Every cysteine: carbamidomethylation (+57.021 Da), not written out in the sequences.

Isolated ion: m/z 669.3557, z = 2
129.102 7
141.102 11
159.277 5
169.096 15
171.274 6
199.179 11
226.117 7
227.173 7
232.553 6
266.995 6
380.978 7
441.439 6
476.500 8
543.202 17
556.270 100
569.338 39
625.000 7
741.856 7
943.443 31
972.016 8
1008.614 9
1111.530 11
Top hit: ILPAGSDDPSLPR
Posterior probability: 0.90
Modifications: none
Theoretical neutral mass: 1336.6987 Da
Error: -1.4 ppm
Fragment matches:
129.102 7 ?
141.102 11 internal PA-CO
159.277 5 ?
169.096 15 internal PA
171.274 6 ?
199.179 11 a2
226.117 7 internal PAG
227.173 7 b2
232.553 6 ?
266.995 6 ?
380.978 7 ?
441.439 6 ?
476.500 8 ?
543.202 17 internal PAGSDD
556.270 100 y11^2+
569.338 39 y5
625.000 7 ?
741.856 7 ?
943.443 31 y9
972.016 8 ?
1008.614 9 ?
1111.530 11 y11

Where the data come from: Source organism: Mycolicibacterium smegmatis. Conditions of this sample: material: cells; genotype: CarD-FLAG; treatment: anhydrotetracycline induction; dose: 1 ng/mL anhydrotetracycline; time: stationary phase (24 h); medium: Middlebrook 7H9 with 0.2% glycerol and 0.05% Tween 80; extract: anti-FLAG immunoprecipitation eluate. The enzyme used for digestion was trypsin. Instrument and fragmentation method: Orbitrap Fusion Lumos, HCD.